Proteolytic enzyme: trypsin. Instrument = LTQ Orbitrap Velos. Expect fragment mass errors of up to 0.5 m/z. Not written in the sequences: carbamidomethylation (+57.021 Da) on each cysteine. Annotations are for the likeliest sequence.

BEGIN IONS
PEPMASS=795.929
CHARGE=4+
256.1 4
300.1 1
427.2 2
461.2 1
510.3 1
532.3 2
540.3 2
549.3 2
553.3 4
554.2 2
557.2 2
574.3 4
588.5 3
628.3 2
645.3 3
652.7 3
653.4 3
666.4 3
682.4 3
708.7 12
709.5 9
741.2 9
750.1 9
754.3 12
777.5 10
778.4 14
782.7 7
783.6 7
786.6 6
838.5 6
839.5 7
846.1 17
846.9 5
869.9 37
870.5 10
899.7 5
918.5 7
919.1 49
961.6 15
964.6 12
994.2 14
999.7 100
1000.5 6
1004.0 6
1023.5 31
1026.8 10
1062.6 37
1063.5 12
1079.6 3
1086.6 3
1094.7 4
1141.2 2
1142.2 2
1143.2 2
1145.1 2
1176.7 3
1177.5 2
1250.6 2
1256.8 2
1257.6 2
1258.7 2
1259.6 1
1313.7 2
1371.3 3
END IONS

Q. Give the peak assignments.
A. y(2) at 256.1, y(7) at 778.4, y(11) at 1176.7, y(19)++ at 1062.6, y(19)+++ at 708.7, y(20)+++ at 754.3, y(22)+++ at 846.1, y(23)+++ at 869.9, y(24)+++ at 919.1, y(25)+++ at 961.6, y(27)+++ at 1023.5, b(4) at 427.2, b(5) at 574.3, b(6) at 645.3, b(5)-NH3 at 557.2, b(6)-NH3 at 628.3, b(7)-NH3 at 741.2, y(17)++ or y(9) at 964.6, y(26)+++ or b(27)+++ at 999.7

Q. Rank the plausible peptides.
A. LANQFAIYK(+8.01)PVTDFFLQLVDAGK(+8.01)VDDAR(+10.01), 0.99

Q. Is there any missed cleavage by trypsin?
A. No missed sites.